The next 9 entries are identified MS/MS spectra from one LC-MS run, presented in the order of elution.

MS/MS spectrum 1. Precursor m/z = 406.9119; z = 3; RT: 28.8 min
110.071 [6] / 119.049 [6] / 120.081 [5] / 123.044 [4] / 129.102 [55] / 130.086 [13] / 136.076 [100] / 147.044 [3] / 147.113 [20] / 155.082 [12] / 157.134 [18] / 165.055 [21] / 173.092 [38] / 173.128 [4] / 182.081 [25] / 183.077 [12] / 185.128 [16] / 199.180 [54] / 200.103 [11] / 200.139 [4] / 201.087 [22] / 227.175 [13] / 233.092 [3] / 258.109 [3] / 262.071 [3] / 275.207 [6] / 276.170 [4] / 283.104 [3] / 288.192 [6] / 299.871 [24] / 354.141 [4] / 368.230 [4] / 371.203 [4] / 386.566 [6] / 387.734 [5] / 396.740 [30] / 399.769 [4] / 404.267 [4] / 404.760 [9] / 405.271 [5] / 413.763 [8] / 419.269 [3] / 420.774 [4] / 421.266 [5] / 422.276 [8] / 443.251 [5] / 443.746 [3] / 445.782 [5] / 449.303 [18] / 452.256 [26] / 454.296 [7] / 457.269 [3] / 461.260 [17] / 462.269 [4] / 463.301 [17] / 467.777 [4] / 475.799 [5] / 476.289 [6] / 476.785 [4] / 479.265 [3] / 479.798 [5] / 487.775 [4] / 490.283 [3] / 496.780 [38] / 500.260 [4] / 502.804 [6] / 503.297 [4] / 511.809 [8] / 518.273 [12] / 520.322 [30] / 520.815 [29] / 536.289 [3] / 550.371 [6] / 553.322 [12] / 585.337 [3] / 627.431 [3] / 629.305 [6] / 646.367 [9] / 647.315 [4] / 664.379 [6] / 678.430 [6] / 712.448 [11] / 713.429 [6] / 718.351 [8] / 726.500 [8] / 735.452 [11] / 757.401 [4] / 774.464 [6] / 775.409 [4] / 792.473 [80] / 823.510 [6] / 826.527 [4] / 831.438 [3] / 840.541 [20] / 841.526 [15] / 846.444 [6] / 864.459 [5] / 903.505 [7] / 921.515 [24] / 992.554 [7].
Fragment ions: 147.113 (y1 +K); 275.207 (y2 +K); 422.276 (y3 +F); 550.371 (y4 +K); 678.430 (y6 +GA); 735.452 (y7 +G); 368.230 (y7++); 792.473 (y8 +G); 396.740 (y8++); 921.515 (y9 +E); 461.260 (y9++); 992.554 (y10 +A); 496.780 (y10++); 553.322 (y11++ +L); 227.175 (b2 +IL); 129.102 (y1-H2O); 130.086 (y1-NH3); 404.267 (y3-H2O); 903.505 (y9-H2O); 452.256 (y9-H2O++); 487.775 (y10-H2O++); 199.180 (a2); 258.109 (internal-AEG); 120.081 (F immonium)
Best candidate: ILAEGGGAKFKK
Est. probability: 99%
Modified residues: none | Backbone bonds with an ion: 10 of 11 | Protein's organism: Homo sapiens | Precursor neutral mass: 1217.714 Da | Order not fixed by the main ion series: G7-A8

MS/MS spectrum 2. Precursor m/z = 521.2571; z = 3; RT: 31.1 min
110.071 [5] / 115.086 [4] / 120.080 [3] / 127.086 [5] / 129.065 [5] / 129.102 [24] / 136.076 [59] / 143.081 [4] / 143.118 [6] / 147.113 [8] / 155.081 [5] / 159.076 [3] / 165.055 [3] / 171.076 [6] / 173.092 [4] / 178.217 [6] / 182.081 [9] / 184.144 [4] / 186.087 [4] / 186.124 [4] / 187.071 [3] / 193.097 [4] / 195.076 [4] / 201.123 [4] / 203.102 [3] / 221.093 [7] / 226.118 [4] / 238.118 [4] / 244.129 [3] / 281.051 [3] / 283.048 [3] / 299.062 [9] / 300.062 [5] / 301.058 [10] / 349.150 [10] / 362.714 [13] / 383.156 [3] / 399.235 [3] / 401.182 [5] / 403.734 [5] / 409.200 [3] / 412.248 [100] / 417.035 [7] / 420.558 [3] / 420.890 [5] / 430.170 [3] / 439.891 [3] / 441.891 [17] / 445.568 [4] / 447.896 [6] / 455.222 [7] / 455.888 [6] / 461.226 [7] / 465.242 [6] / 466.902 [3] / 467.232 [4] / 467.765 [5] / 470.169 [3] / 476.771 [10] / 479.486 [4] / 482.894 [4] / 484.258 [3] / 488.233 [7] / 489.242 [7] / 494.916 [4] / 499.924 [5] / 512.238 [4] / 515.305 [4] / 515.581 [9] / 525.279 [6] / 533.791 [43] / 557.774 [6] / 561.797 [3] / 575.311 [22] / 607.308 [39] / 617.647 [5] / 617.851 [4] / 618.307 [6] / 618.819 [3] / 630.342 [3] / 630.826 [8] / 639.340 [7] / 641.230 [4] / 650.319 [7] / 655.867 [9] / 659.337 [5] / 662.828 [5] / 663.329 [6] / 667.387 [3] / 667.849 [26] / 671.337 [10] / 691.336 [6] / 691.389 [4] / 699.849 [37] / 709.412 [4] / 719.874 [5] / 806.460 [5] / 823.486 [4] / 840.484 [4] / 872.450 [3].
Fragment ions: 823.486 (y8); 412.248 (y8++); 476.771 (y9++ +E); 533.791 (y10++ +N); 607.308 (y11++ +M[Oxidation]); 671.337 (y12++ +Q); 447.896 (y12+++); 699.849 (y13++ +G); 466.902 (y13+++); 221.093 (b2 +YG); 349.150 (b3 +Q); 709.412 (y7-NH3); 806.460 (y8-NH3); 403.734 (y8-NH3++); 467.765 (y9-H2O++); 525.279 (y10-NH3++); 575.311 (y11-CH4SO++); 639.340 (y12-CH4SO++); 662.828 (y12-NH3++); 667.849 (y13-CH4SO++); 691.336 (y13-NH3++); 193.097 (a2); 499.924 (precursor-CH4SO+++); 515.581 (precursor-NH3+++); 127.086 (internal-PG-CO); 129.065 (internal-GA); 155.081 (internal-PG); 186.087 (internal-GQ); 226.118 (internal-PGA); 136.076 (Y immonium); 663.329 (y12-NH3++ isotope)
Best candidate: YGQM[Oxidation]NEPPGARARV
Est. probability: 90%
Modified residues: oxidation on M4 | Backbone bonds with an ion: 6 of 13 | Protein's organism: Homo sapiens | Precursor neutral mass: 1560.749 Da | Order not fixed by the main ion series: P7-V14

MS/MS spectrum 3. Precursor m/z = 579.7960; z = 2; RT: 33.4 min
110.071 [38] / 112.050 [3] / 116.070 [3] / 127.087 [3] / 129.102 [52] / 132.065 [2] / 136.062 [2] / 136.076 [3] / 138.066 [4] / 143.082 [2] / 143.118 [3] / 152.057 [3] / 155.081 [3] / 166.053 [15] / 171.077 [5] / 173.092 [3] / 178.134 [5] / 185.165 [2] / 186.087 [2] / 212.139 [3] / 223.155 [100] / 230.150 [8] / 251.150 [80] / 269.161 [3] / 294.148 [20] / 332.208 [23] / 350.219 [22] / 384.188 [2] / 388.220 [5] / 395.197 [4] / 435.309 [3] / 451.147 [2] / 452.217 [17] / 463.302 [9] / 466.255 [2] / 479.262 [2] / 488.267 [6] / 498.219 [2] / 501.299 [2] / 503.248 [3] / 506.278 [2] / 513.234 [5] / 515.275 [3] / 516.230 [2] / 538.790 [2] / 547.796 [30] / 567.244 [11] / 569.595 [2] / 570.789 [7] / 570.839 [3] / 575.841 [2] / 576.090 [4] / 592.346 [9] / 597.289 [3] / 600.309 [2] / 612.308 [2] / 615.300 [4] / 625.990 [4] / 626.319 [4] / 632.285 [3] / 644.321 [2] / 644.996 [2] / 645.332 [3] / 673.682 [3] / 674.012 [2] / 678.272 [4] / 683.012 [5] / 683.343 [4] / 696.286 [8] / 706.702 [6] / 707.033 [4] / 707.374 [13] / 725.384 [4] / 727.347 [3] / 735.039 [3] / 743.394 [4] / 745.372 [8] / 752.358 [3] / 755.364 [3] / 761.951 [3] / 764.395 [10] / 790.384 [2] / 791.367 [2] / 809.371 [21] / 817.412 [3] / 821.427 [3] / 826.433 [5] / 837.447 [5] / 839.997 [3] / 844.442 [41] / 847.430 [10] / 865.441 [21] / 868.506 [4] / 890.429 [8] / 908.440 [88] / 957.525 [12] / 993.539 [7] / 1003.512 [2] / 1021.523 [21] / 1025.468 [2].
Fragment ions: 166.053 (y1 +M[Oxidation]); 294.148 (y2 +K); 395.197 (y3 +T); 452.217 (y4 +G); 567.244 (y5 +D); 696.286 (y6 +E); 809.371 (y7 +L); 908.440 (y8 +V); 1021.523 (y9 +I); 251.150 (b2 +HI); 350.219 (b3 +V); 463.302 (b4 +L); 592.346 (b5 +E); 707.374 (b6 +D); 764.395 (b7 +G); 865.441 (b8 +T); 993.539 (b9 +K); 230.150 (y2-CH4SO); 388.220 (y4-CH4SO); 503.248 (y5-CH4SO); 632.285 (y6-CH4SO); 678.272 (y6-H2O); 745.372 (y7-CH4SO); 791.367 (y7-H2O); 844.442 (y8-CH4SO); 890.429 (y8-H2O); 957.525 (y9-CH4SO); 1003.512 (y9-H2O); 332.208 (b3-H2O); 847.430 (b8-H2O); 488.267 (b9-H2O++); 223.155 (a2); 435.309 (a4); 837.447 (a8); 547.796 (precursor-CH4SO++); 570.789 (precursor-H2O++); 110.071 (H immonium)
Best candidate: HIVLEDGTKM[Oxidation]
Est. probability: 99%
Modified residues: oxidation on M10 | Backbone bonds with an ion: 9 of 9 | Protein's organism: Homo sapiens | Precursor neutral mass: 1157.577 Da | Order not fixed by the main ion series: none

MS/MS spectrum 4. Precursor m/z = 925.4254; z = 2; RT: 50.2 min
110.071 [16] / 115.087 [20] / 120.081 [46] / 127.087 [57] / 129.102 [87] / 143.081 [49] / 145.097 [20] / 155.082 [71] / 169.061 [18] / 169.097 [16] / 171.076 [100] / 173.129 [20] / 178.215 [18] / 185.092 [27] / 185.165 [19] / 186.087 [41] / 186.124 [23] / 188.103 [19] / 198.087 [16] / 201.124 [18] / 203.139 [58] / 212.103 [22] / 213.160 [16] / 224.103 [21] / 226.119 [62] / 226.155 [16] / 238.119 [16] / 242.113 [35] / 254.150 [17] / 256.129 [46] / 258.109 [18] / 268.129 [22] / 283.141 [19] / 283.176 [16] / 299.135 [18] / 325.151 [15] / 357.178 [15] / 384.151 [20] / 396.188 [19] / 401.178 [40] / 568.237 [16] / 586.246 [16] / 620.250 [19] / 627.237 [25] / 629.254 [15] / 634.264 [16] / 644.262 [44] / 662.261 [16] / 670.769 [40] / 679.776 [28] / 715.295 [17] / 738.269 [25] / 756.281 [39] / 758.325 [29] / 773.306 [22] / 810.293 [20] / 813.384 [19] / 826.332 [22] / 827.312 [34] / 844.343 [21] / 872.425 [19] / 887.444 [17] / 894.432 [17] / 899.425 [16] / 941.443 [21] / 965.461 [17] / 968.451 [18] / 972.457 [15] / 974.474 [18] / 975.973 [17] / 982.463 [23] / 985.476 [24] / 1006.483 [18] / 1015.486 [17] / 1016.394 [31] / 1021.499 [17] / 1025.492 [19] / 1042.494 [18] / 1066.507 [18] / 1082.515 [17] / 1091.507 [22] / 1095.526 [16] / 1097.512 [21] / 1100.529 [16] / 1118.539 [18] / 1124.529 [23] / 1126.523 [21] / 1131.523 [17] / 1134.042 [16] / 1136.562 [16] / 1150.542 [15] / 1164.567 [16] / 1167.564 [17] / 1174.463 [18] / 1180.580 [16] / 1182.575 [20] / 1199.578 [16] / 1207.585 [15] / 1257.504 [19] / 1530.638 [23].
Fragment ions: 203.139 (y2 +LA); 186.087 (b2 +AN); 401.178 (b4 +NT); 644.262 (b6 +NE); 773.306 (b7 +E); 844.343 (b8 +A); 1016.394 (b10 +GD); 1174.463 (b12 +GT); 169.061 (b2-NH3); 384.151 (b4-NH3); 627.237 (b6-NH3); 756.281 (b7-NH3); 826.332 (b8-H2O); 827.312 (b8-NH3); 1257.504 (b13-H2O); 1530.638 (b16-H2O)
Best candidate: ANNTNEEAGDGTTTATVLA
Est. probability: 90%
Modified residues: none | Backbone bonds with an ion: 8 of 18 | Protein's organism: Homo sapiens | Precursor neutral mass: 1848.836 Da | Order not fixed by the main ion series: A1-N2, N3-T4, N5-E6, G9-D10, G11-T12, T13-V17, L18-A19

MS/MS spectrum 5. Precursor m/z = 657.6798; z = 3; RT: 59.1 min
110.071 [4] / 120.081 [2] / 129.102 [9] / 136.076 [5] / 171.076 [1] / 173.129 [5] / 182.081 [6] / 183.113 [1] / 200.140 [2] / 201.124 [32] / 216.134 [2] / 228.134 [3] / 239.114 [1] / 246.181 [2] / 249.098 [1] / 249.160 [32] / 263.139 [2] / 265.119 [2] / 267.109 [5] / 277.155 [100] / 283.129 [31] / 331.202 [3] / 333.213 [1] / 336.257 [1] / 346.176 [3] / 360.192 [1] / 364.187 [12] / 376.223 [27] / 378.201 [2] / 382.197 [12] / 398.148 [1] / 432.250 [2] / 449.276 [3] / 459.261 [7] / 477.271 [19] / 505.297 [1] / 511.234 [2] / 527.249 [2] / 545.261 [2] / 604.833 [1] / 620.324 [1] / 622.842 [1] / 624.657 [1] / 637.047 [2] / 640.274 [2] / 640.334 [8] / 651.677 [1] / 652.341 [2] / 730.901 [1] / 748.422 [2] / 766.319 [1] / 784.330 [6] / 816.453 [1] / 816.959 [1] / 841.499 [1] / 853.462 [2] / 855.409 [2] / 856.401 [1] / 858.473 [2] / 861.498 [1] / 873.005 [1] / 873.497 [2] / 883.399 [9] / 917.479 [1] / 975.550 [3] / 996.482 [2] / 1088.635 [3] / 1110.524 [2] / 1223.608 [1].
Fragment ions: 246.181 (y2 +KV); 333.213 (y3 +S); 505.297 (y5 +AT); 620.324 (y6 +D); 748.422 (y7 +K); 861.498 (y8 +L); 975.550 (y9 +N); 1088.635 (y10 +I); 730.901 (y14++); 917.479 (y17++ +EMI); 267.109 (b2 +HE); 398.148 (b3 +M); 511.234 (b4 +I); 640.274 (b5 +E); 784.330 (b7 +SG); 883.399 (b8 +V); 996.482 (b9 +I); 1110.524 (b10 +N); 1223.608 (b11 +L); 249.098 (b2-H2O); 766.319 (b7-H2O); 239.114 (a2); 651.677 (precursor-H2O+++); 110.071 (H immonium)
Best candidate: HEMIESGVINLKDATSKV
Est. probability: 90%
Modified residues: none | Backbone bonds with an ion: 14 of 17 | Protein's organism: Homo sapiens | Precursor neutral mass: 1970.018 Da | Order not fixed by the main ion series: S6-G7, A14-T15, K17-V18

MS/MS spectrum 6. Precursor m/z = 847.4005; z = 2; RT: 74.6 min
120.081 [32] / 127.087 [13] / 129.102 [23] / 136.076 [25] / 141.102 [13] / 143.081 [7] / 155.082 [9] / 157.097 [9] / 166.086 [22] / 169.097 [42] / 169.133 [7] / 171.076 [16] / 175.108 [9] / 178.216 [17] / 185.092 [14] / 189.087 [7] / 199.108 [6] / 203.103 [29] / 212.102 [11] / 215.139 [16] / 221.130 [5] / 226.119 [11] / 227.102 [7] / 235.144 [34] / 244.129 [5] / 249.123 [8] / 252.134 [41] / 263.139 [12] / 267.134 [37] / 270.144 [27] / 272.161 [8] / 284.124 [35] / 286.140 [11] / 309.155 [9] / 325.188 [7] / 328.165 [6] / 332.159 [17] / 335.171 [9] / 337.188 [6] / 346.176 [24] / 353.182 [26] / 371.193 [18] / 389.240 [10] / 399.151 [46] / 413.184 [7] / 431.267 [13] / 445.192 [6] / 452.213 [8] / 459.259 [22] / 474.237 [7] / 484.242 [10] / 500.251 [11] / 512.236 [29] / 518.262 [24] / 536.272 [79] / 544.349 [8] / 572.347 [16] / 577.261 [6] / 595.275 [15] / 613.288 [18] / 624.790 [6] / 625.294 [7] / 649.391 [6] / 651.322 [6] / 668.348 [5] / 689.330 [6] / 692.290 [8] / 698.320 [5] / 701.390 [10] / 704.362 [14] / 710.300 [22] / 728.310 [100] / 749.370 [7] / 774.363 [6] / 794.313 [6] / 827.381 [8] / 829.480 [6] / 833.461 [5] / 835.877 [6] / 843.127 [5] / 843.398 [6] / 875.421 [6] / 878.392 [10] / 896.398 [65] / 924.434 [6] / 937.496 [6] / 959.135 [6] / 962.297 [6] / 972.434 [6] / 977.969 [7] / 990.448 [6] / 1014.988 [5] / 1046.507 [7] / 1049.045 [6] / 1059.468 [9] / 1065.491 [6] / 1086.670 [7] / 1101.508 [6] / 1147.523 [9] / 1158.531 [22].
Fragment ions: 166.086 (y1 +F); 267.134 (y2 +T); 536.272 (y5 +PAT); 704.362 (y7 +PA); 263.139 (b2 +YV); 774.363 (b7); 875.421 (b8 +T); 990.448 (b9 +D); 1158.531 (b11 +PA); 249.123 (y2-H2O); 518.262 (y5-H2O); 972.434 (b9-H2O); 235.144 (a2); 252.134 (internal-PAT-H2O); 270.144 (internal-PAT); 284.124 (internal-PAD); 337.188 (internal-PAPA); 371.193 (internal-PATT); 399.151 (internal-PADD); 445.192 (internal-DDLT); 512.236 (internal-PADDL); 120.081 (F immonium); 136.076 (Y immonium)
Best candidate: YVPADDLTDPAPATTF
Est. probability: 90%
Modified residues: none | Backbone bonds with an ion: 7 of 15 | Protein's organism: Homo sapiens | Precursor neutral mass: 1692.786 Da | Order not fixed by the main ion series: Y1-V2, P3-L7, P10-A11, P12-T14

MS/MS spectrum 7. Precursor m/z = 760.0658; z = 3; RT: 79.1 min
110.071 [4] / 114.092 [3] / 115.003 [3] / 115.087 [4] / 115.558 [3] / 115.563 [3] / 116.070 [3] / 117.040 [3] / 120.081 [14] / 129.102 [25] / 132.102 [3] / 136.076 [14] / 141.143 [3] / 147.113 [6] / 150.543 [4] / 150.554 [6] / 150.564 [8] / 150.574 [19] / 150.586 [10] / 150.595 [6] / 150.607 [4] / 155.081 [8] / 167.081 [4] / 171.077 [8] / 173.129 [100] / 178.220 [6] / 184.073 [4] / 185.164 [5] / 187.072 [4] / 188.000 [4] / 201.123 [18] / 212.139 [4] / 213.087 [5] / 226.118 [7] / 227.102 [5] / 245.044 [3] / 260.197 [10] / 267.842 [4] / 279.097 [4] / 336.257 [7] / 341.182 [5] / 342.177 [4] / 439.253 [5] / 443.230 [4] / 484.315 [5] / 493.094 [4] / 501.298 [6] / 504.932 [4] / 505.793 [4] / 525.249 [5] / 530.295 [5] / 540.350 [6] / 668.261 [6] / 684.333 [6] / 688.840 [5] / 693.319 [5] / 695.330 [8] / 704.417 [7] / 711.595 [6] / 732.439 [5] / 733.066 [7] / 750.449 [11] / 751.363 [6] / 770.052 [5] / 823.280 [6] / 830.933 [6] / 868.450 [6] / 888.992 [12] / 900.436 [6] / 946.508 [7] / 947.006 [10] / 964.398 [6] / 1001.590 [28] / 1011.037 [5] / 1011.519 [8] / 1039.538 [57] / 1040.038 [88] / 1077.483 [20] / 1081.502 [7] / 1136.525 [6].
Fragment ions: 147.113 (y1 +K); 260.197 (y2 +L); 704.417 (y6); 1001.590 (y9 +PSI); 501.298 (y9++); 888.992 (y15++); 946.508 (y16++ +D); 1011.037 (y17++ +E); 1039.538 (y18++ +G); 201.123 (b2 +SI); 129.102 (y1-H2O); 484.315 (y4-H2O); 173.129 (a2); 136.076 (Y immonium); 947.006 (y16++ isotope); 1040.038 (y18++ isotope)
Best candidate: SIGEDYDERVLPSITTEILK
Est. probability: 90%
Modified residues: none | Backbone bonds with an ion: 8 of 19 | Protein's organism: Homo sapiens | Precursor neutral mass: 2277.176 Da | Order not fixed by the main ion series: S1-I2, Y6-L11, P12-I14, T15-I18

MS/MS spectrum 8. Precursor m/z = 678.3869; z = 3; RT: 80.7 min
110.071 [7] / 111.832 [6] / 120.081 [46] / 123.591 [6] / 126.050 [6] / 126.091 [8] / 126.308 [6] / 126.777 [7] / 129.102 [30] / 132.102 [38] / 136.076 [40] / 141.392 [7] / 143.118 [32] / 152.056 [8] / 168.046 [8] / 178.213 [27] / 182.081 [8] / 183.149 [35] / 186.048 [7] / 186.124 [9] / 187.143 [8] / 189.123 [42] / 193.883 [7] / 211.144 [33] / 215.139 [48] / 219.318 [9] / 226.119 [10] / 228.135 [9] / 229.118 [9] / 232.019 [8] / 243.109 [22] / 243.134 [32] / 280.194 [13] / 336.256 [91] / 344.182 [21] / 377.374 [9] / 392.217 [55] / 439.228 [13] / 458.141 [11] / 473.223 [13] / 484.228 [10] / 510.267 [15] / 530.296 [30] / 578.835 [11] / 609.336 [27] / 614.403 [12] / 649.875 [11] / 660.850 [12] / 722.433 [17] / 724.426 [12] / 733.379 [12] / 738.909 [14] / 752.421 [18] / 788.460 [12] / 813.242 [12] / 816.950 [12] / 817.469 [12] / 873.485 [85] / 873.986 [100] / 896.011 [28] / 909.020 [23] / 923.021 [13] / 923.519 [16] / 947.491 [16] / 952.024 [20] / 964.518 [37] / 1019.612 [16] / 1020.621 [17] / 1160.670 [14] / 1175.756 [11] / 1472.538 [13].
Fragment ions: 132.102 (y1 +L); 189.123 (y2 +G); 724.426 (y13++); 896.011 (y16++ +TEL); 243.134 (b2 +LE); 344.182 (b3 +T); 473.223 (b4 +E); 733.379 (b6 +LF); 873.485 (b15++); 923.021 (b16++ +V); 952.024 (y17-NH3++); 215.139 (a2); 120.081 (F immonium); 136.076 (Y immonium); 873.986 (b15++ isotope); 923.519 (b16++ isotope)
Best candidate: LETELFYKGIRPAINVGL
Est. probability: 90%
Modified residues: none | Backbone bonds with an ion: 8 of 17 | Protein's organism: Homo sapiens | Precursor neutral mass: 2032.139 Da | Order not fixed by the main ion series: L1-E2, Y7-N15

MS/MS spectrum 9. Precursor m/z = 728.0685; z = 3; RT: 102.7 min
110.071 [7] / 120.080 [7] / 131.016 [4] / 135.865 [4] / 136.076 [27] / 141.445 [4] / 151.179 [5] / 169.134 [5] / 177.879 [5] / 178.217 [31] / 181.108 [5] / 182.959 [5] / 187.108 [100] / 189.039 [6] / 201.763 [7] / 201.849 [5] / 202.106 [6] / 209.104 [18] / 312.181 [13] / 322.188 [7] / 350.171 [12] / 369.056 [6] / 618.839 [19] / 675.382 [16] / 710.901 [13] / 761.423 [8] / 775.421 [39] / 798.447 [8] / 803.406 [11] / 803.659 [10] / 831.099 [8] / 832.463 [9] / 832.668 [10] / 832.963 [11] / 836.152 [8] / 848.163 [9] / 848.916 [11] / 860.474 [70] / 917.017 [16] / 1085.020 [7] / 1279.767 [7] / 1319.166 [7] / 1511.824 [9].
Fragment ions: 187.108 (y2 +PA); 350.171 (y3 +Y); 209.104 (b2 +AH); 322.188 (b3 +L); 618.839 (b12++); 675.382 (b13++ +I); 710.901 (b14++ +A); 775.421 (b15++ +E); 860.474 (b17++ +LG); 917.017 (b18++ +I); 181.108 (a2); 110.071 (H immonium); 136.076 (Y immonium)
Best candidate: AHLDATTVLSRAIAELGIYPA
Est. probability: 90%
Modified residues: none | Backbone bonds with an ion: 9 of 20 | Protein's organism: Homo sapiens | Precursor neutral mass: 2181.184 Da | Order not fixed by the main ion series: A1-H2, D4-A12, L16-G17, P20-A21

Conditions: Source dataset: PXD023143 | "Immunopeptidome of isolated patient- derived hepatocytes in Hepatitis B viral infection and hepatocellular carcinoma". Taxonomy: Homo sapiens. The study maps HLA class I peptides presented by primary hepatocytes isolated from liver tissue of patients with HBV infection and/or hepatocellular carcinoma, to find HBV-derived and tumour-associated antigen peptides for immunotherapy. Hepatocytes from tumour-free and tumour tissues were isolated without perfusion, HLA-I complexes were immunoprecipitated, and the eluted peptides were identified by LC-MS/MS. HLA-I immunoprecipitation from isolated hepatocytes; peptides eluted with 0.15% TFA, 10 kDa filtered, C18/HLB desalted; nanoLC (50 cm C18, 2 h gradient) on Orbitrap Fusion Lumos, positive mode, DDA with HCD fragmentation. The sample: extract: HLA-I bound peptides (immunoprecipitation). No protease was added before measurement. Peptides were fragmented with HCD and the spectra were recorded on Orbitrap Fusion Lumos.